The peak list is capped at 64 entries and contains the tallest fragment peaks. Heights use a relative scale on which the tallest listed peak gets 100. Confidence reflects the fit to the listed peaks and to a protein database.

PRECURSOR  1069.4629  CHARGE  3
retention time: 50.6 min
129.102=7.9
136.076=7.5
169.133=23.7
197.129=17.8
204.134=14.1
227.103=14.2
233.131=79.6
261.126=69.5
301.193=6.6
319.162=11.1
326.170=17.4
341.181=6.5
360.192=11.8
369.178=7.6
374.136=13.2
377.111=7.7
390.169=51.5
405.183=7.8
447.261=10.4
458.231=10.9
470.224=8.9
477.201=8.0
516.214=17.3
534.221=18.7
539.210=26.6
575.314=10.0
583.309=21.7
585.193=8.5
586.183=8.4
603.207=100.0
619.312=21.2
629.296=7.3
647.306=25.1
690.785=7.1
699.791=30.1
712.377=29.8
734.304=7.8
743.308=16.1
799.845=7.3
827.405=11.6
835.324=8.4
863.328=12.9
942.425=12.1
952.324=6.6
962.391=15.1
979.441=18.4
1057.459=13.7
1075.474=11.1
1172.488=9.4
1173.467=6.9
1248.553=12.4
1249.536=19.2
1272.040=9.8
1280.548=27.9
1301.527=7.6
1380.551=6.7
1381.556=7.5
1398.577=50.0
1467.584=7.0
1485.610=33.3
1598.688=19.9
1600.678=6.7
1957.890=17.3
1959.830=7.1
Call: M(ox)LESGLPEM(ox)NDPYVLSPEDDDDHQKDGK
Estimated probability: 99%
Chemical formula: C133H204N34O54S2; Calculated mass: 3205.3704 Da; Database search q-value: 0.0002; Observed mass: 3205.367 Da; Order not shown by the fragments: M1-L2, P7-D11, P12-V14, G27-K28
Interpreted peaks: [(204.13, "y2"), (319.16, "y3"), (447.26, "y4"), (575.31, "y5"), (712.38, "y6"), (827.41, "y7"), (942.43, "y8"), (1057.46, "y9"), (1172.49, "y10"), (1301.53, "y11"), (1398.58, "y12"), (699.79, "y12^2+"), (1485.61, "y13"), (743.31, "y13^2+"), (1598.69, "y14"), (799.85, "y14^2+"), (1957.89, "y17"), (979.44, "y17^2+"), (1280.55, "y22^2+"), (261.13, "b2"), (390.17, "b3"), (477.20, "b4"), (534.22, "b5"), (647.31, "b6"), (1380.55, "b24^2+"), (129.10, "y1-H2O"), (1381.56, "y12-NH3"), (690.79, "y12-H2O^2+"), (1467.58, "y13-H2O"), (734.30, "y13-H2O^2+"), (1272.04, "y22-NH3^2+"), (197.13, "b2-CH4SO"), (326.17, "b3-CH4SO"), (470.22, "b5-CH4SO"), (516.21, "b5-H2O"), (583.31, "b6-CH4SO"), (629.30, "b6-H2O"), (233.13, "a2"), (619.31, "a6"), (227.10, "internal PE"), (360.19, "internal PYV"), (374.14, "internal PEM(ox)"), (377.11, "internal M(ox)ND"), (603.21, "internal PEM(ox)ND"), (136.08, "immonium Y")]

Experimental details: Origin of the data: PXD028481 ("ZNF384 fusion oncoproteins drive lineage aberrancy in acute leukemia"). The sample analysed here came from Homo sapiens. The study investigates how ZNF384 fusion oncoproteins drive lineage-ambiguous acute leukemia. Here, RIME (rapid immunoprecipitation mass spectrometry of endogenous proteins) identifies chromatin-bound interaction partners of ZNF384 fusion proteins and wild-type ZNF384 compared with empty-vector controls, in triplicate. Protein cleavage by trypsin. The mass spectrometer used was Q Exactive, with HCD as the fragmentation method.